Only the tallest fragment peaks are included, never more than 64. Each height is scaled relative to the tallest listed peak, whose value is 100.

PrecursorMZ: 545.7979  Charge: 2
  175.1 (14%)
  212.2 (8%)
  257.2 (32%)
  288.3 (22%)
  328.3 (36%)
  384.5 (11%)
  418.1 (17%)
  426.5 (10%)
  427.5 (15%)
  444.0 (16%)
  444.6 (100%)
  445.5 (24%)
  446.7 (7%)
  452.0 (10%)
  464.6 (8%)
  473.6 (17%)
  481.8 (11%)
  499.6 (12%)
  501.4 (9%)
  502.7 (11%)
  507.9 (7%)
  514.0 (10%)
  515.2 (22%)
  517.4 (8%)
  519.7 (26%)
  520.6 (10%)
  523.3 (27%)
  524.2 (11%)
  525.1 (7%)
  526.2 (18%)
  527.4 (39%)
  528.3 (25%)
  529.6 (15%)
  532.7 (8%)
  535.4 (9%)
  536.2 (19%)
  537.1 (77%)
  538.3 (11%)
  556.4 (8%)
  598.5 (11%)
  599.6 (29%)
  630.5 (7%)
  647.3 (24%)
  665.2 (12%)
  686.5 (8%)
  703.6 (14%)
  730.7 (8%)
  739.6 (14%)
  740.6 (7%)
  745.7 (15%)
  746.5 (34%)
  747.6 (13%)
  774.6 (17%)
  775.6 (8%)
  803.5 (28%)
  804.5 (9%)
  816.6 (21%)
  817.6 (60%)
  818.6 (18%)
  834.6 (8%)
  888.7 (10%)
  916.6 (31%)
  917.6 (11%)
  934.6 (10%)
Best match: [Carbamidomethyl]-AQAFGDRIR
Confidence in the match: 90%
Modified residues: carbamidomethylation on the N-terminus | Error: +12.2 ppm | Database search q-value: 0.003 | Protein: Apolipoprotein E (Apoe, P08226) | Organism: Mus musculus | Order not shown by the fragments: A1-Q2, F4-D6
Assignments: 175.1 y(1); 288.3 y(2); 444.6 y(3); 834.6 y(7); 418.1 y(7)^2+; 257.2 b(2); 328.3 b(3); 647.3 b(6); 803.5 b(7); 916.6 b(8); 426.5 y(3)-18; 598.5 y(5)-18; 630.5 b(6)-17; 537.1 precursor-18^2+; 445.5 y(3) 13C; 804.5 b(7) 13C; 917.6 b(8) 13C

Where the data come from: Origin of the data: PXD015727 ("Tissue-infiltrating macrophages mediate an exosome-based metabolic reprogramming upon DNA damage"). In terms of species, the sample is from Mus musculus. Sample conditions: run type: fraction series; material: bone marrow-derived macrophage conditioned medium; medium: serum-free medium; time: 24 hours culture; extract: SDS-PAGE gel slices, in-gel trypsin digest. Enzymatic digestion was performed using trypsin. Recorded on LTQ Orbitrap. Expect fragment mass errors of up to 0.5 m/z.